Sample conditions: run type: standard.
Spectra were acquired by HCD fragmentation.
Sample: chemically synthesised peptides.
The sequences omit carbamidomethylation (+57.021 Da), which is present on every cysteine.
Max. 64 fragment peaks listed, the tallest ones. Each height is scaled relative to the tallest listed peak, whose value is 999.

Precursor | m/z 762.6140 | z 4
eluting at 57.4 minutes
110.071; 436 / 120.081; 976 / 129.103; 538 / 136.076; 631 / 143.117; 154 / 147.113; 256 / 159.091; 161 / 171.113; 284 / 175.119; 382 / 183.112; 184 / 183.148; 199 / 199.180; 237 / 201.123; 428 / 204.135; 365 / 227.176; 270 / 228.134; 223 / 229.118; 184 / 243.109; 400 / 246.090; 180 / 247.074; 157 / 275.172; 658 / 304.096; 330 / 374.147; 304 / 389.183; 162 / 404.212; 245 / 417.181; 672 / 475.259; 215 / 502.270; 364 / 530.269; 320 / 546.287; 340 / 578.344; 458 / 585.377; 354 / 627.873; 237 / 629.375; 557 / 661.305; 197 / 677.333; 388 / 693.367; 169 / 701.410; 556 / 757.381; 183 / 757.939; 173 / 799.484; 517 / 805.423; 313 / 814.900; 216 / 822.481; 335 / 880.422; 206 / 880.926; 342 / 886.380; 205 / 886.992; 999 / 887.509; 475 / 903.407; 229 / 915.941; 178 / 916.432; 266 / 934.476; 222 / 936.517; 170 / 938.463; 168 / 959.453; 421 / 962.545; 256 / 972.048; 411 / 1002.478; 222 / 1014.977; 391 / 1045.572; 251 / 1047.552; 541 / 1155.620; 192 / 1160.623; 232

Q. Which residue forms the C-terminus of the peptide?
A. K (lysine).

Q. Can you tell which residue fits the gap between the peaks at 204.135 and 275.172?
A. The distance between the peaks is 71.037, which fits the residue mass of alanine (A), 71.037.

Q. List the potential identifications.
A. LGMDIMNQVQSAMDESHILEKMAAEAGK
Reliability: confident

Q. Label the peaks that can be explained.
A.
147.113  y(1) +K
204.135  y(2) +G
275.172  y(3) +A
404.212  y(4) +E
546.287  y(6) +AA
677.333  y(7) +M
805.423  y(8) +K
934.476  y(9) +E
1047.552  y(10) +L
1160.623  y(11) +I
757.381  y(14)^2 +ESH
814.900  y(15)^2 +D
880.422  y(16)^2 +M
915.941  y(17)^2 +A
959.453  y(18)^2 +S
171.113  b(2) +LG
417.181  b(4) +MD
530.269  b(5) +I
661.305  b(6) +M
903.407  b(8) +NQ
1002.478  b(9) +V
129.103  y(1)-18
1014.977  y(19)-17^2
886.380  b(8)-17
143.117  a(2)
389.183  a(4)
502.270  a(5)
304.096  GMD internal
374.147  MNQ internal
110.071  imm(H)
880.926  y(16)^2+i